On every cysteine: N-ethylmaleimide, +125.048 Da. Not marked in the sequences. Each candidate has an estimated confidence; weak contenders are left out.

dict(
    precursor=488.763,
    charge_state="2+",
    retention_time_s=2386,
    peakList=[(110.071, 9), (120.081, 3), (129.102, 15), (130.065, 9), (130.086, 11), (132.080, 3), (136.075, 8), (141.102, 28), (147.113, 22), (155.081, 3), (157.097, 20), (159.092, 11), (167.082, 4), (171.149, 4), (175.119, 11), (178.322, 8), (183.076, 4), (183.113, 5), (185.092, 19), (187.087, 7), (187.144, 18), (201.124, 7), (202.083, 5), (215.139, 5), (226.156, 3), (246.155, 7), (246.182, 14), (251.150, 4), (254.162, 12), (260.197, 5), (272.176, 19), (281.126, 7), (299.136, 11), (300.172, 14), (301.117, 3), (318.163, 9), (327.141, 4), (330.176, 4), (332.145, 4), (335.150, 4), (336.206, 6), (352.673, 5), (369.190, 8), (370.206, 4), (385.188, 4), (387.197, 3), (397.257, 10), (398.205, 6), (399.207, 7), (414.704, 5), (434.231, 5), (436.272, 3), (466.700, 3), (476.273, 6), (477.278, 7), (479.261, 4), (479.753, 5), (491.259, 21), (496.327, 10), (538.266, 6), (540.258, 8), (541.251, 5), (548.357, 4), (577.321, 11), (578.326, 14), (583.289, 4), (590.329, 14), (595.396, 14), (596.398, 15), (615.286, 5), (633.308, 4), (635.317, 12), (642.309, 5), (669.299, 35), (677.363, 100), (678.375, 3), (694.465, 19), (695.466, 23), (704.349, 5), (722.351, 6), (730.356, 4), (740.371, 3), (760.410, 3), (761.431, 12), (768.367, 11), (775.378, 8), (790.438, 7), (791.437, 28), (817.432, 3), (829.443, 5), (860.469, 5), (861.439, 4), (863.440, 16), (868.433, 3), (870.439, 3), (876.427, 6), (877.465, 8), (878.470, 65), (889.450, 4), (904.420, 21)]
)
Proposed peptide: IWSVGSTAR (0.99)
PTMs: none
Elemental formula: C43H69N13O13
Calculated mass: 975.5138 Da
Share of listed intensity explained: 23%
Backbone bonds with an ion: 7 of 8
Precursor neutral mass: 975.511 Da
Cleavage: one end was not made by the enzyme
Order taken from the database: S6-T7
Annotated peaks: Imm-W 159.092 | y1 175.119 | y2 246.155 | a2 272.176 | b2 300.172 | y3-17 330.176 | b3-18 369.190 | b3 387.197 | y4 434.231 | p-18(2+) 479.753 | y5 491.259 | y6 590.329 | y7 677.363 | y8 863.440

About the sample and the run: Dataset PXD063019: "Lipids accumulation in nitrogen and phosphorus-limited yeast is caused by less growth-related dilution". The study's record names Yarrowia lipolytica and Rhodotorula toruloides. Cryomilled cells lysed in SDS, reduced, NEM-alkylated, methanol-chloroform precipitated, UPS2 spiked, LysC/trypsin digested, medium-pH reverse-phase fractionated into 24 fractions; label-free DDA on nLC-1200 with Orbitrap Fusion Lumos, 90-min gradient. The enzyme used for digestion was trypsin. Fragmentation = HCD.